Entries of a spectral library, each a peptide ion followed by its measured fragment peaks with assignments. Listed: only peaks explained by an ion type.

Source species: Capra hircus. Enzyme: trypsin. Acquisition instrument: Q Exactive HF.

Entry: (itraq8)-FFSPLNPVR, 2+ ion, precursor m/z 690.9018
1010.557, 170 [b6]
929.521, 748 [y8]
896.512, 134 [b5]
782.453, 415 [y7]
695.418, 541 [y6]
686.377, 362 [b3]
668.365, 153 [b3-H2O]
599.344, 150 [b2]
485.277, 131 [y4]
468.259, 201 [y4-NH3]
452.278, 514 [b1]
424.284, 268 [a1]
371.241, 397 [y3]
354.215, 653 [y3-NH3]
325.188, 393 [int(PLN)]
311.172, 147 [int(NPV)]
305.209, 137 [cleaved tag]
257.163, 183 [y2-NH3]
197.128, 227 [int(PV)]
175.119, 999 [y1]
169.133, 193 [int(PV-CO)]
158.093, 109 [y1-NH3]
112.087, 187 [imm. R-NH3]
Reliability: 99%

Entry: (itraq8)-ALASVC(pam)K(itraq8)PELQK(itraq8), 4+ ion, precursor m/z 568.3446
918.557, 238 [y5]
821.502, 86 [y4]
762.949, 77 [y7++]
746.471, 103 [b5]
728.462, 94 [b5-H2O]
718.467, 69 [a5]
692.453, 225 [y3]
676.907, 79 [b7++]
647.397, 404 [b4]
629.389, 525 [b4-H2O]
579.374, 169 [y2]
562.347, 185 [y2-NH3]
560.366, 514 [b3]
532.374, 86 [a3]
489.329, 717 [b2]
451.315, 619 [y1]
376.245, 999 [b1]
348.251, 66 [a1]
305.209, 433 [cleaved tag]
101.071, 155 [imm. Q]
Reliability: 90%

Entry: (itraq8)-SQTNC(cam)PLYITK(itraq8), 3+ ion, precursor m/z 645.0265
1105.570, 214 [b7]
895.427, 619 [b5]
867.423, 264 [a5]
828.507, 222 [y4]
735.392, 601 [b4]
665.446, 349 [y3]
621.351, 125 [b3]
552.366, 657 [y2]
520.301, 230 [b2]
451.314, 589 [y1]
392.242, 175 [b1]
305.209, 324 [cleaved tag]
136.075, 999 [imm. Y]
133.043, 359 [imm. C(cam)]
101.071, 136 [imm. Q]
Reliability: 99%

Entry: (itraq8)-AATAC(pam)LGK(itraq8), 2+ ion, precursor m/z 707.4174
1038.596, 195 [y7]
967.538, 101 [y6]
963.523, 128 [b7]
906.507, 147 [b6]
795.463, 179 [y4]
793.421, 288 [b5]
765.419, 257 [a5]
619.367, 325 [b4]
601.357, 111 [b4-H2O]
548.339, 264 [b3]
530.321, 226 [b3-H2O]
508.336, 460 [y2]
451.317, 240 [y1]
447.285, 510 [b2]
419.290, 160 [a2]
376.246, 999 [b1]
348.250, 137 [a1]
305.209, 348 [cleaved tag]
Reliability: 90%